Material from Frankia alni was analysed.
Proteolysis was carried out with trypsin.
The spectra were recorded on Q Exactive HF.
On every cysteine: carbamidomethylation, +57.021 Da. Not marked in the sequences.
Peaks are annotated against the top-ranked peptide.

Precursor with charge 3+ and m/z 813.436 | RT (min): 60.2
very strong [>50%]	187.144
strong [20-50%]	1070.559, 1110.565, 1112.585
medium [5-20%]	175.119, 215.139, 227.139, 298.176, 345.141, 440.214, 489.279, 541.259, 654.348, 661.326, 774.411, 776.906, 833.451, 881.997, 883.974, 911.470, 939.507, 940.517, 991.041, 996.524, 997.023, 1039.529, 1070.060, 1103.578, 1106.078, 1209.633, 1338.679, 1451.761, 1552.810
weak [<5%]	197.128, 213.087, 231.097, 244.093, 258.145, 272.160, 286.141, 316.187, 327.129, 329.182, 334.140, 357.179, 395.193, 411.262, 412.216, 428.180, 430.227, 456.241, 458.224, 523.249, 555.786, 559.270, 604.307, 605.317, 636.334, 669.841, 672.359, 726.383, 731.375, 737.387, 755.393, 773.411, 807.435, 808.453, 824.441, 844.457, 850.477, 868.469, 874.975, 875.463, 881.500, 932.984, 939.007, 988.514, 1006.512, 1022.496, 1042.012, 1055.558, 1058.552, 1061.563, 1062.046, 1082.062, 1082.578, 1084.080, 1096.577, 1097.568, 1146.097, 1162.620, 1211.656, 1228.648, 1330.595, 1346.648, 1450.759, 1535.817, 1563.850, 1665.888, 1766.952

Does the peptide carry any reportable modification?
Negative.

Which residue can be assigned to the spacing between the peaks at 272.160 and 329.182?
The observed gap, 57.022, agrees with the residue mass of glycine (G), 57.021.

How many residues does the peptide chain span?
Peptide length = 23 residues.

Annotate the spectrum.
m/z 187.144: a(2)
m/z 1112.585: y(21)^2
m/z 1110.565: y(10)
m/z 215.139: b(2)
m/z 661.326: y(6)
m/z 911.470: y(8)
m/z 883.974: y(16)^2
m/z 1338.679: y(12)
m/z 1552.810: y(14)
m/z 1209.633: y(11)
m/z 774.411: y(7)
m/z 776.906: y(14)^2
m/z 489.279: y(4)
m/z 1451.761: y(13)
m/z 1039.529: y(9)
m/z 298.176: int TLT-18
m/z 833.451: y(15)^2
m/z 991.041: y(18)^2
m/z 940.517: y(17)^2
m/z 541.259: b(6)-18
m/z 1103.578: y(21)-18^2
m/z 654.348: b(7)-18
m/z 175.119: y(1)
m/z 345.141: int GGET
m/z 440.214: b(5)-18
m/z 1766.952: y(16)
m/z 1665.888: y(15)
m/z 458.224: b(5)
m/z 726.383: y(13)^2
m/z 755.393: b(8)-18
m/z 605.317: y(11)^2
m/z 244.093: int GGE
m/z 559.270: b(6)
m/z 430.227: a(5)
m/z 272.160: b(3)
m/z 1084.080: y(20)^2
m/z 669.841: y(12)^2
m/z 1022.496: y(9)-17
m/z 672.359: b(7)
m/z 875.463: y(16)-17^2
m/z 1211.656: b(12)-18
m/z 329.182: b(4)
m/z 197.128: b(2)-18
m/z 824.441: b(16)-17^2
m/z 1055.558: y(19)^2
m/z 773.411: b(8)
m/z 604.307: y(5)
m/z 231.097: int ET
m/z 213.087: int ET-18
m/z 316.187: int TLT
m/z 357.179: int IGGE
m/z 555.786: y(10)^2
m/z 286.141: int IGD
m/z 874.975: y(16)-18^2
m/z 456.241: y(8)^2
m/z 807.435: p-18^3

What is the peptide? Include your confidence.
* TIGGETLTLTLEVAQHIGDNTVR	very high

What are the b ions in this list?
b2, b3, b4, b5, b6, b7 and b8.

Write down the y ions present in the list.
y1, y4, y5, y6, y7, y8, y9, y10, y11, y12, y13, y14, y15, y16, y17, y18, y19, y20 and y21.

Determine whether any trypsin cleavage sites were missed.
None.